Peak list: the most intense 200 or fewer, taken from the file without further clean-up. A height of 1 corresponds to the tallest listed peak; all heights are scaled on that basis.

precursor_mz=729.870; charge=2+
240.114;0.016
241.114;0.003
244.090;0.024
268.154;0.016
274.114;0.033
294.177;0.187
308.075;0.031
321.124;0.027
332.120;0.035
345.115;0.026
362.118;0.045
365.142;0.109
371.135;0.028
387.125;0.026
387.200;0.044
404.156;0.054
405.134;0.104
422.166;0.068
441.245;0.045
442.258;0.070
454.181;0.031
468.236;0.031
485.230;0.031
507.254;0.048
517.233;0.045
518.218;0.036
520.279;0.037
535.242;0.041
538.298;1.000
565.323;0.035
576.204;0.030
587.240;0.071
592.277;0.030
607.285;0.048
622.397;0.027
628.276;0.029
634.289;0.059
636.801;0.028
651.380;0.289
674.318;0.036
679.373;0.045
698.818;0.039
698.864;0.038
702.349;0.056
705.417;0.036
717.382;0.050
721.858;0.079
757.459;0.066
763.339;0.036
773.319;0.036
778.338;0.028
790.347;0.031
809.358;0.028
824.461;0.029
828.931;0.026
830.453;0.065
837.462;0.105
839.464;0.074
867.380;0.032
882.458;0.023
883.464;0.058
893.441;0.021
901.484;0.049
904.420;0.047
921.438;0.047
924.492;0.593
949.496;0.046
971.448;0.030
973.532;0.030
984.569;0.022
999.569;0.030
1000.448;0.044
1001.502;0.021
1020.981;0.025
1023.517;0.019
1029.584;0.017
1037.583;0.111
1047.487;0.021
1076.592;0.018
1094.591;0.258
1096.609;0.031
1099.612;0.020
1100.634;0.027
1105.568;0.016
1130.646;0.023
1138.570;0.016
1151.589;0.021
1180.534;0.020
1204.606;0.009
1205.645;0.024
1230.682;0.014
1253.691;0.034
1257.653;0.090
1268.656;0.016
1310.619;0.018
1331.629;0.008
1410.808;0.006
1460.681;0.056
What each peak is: 294.177: y2, 441.245: y3, 538.298: y4, 651.380: y5, 837.462: y6, 924.492: y7, 1037.583: y8, 1094.591: y9, 1257.653: y10, 365.142: b3, 422.166: b4, 535.242: b5, 921.438: b8, 1076.592: y9-18, 404.156: b4-18, 405.134: b4-17, 517.233: b5-18, 518.218: b5-17, 790.347: b7-18, 904.420: b8-17, 507.254: a5, 893.441: a8, 274.114: internal SW, 387.200: internal LSW
Leading candidate: SNYGLSWIPFFK 99%
Mods: none; Theoretical neutral mass: 1457.7343 Da; Matched intensity: 58%; Bonds covered: 9 of 11; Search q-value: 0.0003; Organism: Mus musculus

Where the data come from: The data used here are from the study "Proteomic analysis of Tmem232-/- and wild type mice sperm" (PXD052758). Sample from Mus musculus. Sample conditions: material: sperm from caudal epididymis; time: 8 weeks old; multiplexed genotypes: Tmem232 knockout and wild type. Peptides were produced with trypsin as the protease. Spectra were acquired on timsTOF Pro. The software merged each recognised isotope cluster into one peak at charge 1.